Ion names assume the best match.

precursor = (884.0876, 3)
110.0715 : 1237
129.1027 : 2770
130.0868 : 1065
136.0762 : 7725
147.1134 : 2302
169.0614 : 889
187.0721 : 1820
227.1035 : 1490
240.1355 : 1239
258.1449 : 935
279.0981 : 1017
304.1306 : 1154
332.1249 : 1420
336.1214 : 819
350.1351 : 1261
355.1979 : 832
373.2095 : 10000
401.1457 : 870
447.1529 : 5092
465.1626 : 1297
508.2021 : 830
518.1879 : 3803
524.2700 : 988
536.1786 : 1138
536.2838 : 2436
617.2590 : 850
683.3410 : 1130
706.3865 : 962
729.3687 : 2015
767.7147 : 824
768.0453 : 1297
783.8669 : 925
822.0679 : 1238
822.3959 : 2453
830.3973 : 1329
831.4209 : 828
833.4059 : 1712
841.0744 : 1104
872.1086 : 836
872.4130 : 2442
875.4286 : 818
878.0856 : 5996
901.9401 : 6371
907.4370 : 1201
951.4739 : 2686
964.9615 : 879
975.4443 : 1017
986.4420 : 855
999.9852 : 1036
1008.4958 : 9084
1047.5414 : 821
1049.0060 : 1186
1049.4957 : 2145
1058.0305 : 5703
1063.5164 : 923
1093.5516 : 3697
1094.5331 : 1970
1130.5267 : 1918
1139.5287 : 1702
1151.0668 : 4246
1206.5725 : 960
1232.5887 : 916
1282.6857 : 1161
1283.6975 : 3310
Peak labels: 373.2095 is y3 | 1008.4958 is y16 2+ | 136.0762 is immonium Y | 901.9401 is y14 2+ | 878.0856 is precursor-H2O 3+ | 1058.0305 is y17 2+ | 447.1529 is b4-H2O | 1151.0668 is y19 2+ | 518.1879 is b5-H2O | 1093.5516 is y18 2+ | 129.1027 is y1-H2O | 951.4739 is y15 2+ | 822.3959 is y20 3+ iso1 | 147.1134 is y1 | 1130.5267 is b19-H2O 2+ | 187.0721 is b2 | 833.4059 is y13 2+ | 1139.5287 is b19 2+ | 227.1035 is internal PE | 332.1249 is b3-H2O | 465.1626 is b4 | 768.0453 is y19 3+ iso1 | 350.1351 is b3 | 822.0679 is y20 3+ | 110.0715 is immonium H | 1049.0060 is y17-H2O 2+ | 683.3410 is y5 | 841.0744 is y21 3+ | 130.0868 is y1-NH3 | 999.9852 is y16-NH3 2+ | 975.4443 is b17-H2O 2+ | 279.0981 is internal YD | 524.2700 is y8 2+ | 258.1449 is y2-H2O | 783.8669 is y12 2+ | 1232.5887 is y20 2+ | 169.0614 is b2-H2O | 617.2590 is b6-H2O | 355.1979 is y3-H2O | 767.7147 is y19 3+ | 1047.5414 is y8 | 336.1214 is internal GYD
Peptide call: EGYDAVNVHVEQFDRAHFYPEK
Assignment confidence: 99%
Other contenders: none close
Mods: none
Elemental formula: C120H168N32O37
Theoretical neutral mass: 2649.2248 Da
Bond coverage: 14 of 21
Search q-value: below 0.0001
Protein: Pyridine nucleotide-disulfide oxidoreductase (DVU_3212, Q726E1)
Position in protein: 361-382
Organism: Nitratidesulfovibrio vulgaris
Neutral mass: 2649.241 Da

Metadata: The study covers Nitratidesulfovibrio vulgaris str. Hildenborough and Methanococcus maripaludis S2. The sample was digested using trypsin. The fragmentation method was HCD, and the measurements were made on Orbitrap Exploris 480.